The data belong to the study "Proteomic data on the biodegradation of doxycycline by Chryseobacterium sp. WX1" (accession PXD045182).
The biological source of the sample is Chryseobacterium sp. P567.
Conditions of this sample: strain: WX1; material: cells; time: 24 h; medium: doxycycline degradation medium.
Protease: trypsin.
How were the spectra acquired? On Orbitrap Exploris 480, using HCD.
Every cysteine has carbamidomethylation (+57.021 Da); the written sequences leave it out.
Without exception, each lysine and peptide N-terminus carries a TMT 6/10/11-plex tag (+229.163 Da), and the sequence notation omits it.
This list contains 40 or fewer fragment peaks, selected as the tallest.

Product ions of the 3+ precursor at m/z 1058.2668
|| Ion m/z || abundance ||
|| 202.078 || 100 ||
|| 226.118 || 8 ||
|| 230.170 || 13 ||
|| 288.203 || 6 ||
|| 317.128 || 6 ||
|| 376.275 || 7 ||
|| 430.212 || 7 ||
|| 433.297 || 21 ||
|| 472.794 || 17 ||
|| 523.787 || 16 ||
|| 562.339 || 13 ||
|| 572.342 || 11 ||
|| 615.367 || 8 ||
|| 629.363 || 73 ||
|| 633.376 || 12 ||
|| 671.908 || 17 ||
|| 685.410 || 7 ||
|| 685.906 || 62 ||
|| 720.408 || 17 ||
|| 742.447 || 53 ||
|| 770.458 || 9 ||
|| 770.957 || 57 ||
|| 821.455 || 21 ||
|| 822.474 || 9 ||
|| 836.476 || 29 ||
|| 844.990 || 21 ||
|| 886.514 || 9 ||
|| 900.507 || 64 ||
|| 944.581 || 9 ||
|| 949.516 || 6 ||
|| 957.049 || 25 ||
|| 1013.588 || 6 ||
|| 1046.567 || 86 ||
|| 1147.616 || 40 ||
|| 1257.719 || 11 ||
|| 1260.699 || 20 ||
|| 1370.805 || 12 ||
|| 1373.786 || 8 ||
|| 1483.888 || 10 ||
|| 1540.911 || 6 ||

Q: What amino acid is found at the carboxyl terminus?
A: K (lysine).

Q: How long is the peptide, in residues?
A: The peptide has 23 residues.

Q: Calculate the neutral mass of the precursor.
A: Take the m/z, subtract 1.00728, multiply what remains by 3, and you get 3171.779 Da.

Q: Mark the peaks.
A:
* 376.275 = y1
* 433.297 = y2
* 562.339 = y3
* 633.376 = y4
* 720.408 = y5
* 821.455 = y6
* 949.516 = y7
* 1046.567 = y8
* 523.787 = y8++
* 1147.616 = y9
* 1260.699 = y10
* 1373.786 = y11
* 944.581 = b4
* 472.794 = b4++
* 572.342 = b6++
* 1257.719 = b7
* 629.363 = b7++
* 1370.805 = b8
* 685.906 = b8++
* 1483.888 = b9
* 742.447 = b9++
* 1540.911 = b10
* 770.957 = b10++
* 836.476 = b11++
* 900.507 = b12++
* 957.049 = b13++
* 1013.588 = b14++
* 615.367 = y4-H2O
* 226.118 = int PQ
* 317.128 = int GMQ
* 430.212 = int IGMQ
* 230.170 = whole tag

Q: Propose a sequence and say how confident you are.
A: LKEN[Deamidated]AQNIIGMQLITPQTSAEGK - 0.95

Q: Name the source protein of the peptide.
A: Succinate--CoA ligase [ADP-forming] subunit beta (sucC, A0A411DKH7, Chryseobacterium indologenes), residues 73 to 95.

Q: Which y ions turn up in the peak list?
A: y1, y2, y3, y4, y5, y6, y7, y8, y9, y10 and y11.

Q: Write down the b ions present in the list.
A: b4, b6, b7, b8, b9, b10, b11, b12, b13 and b14.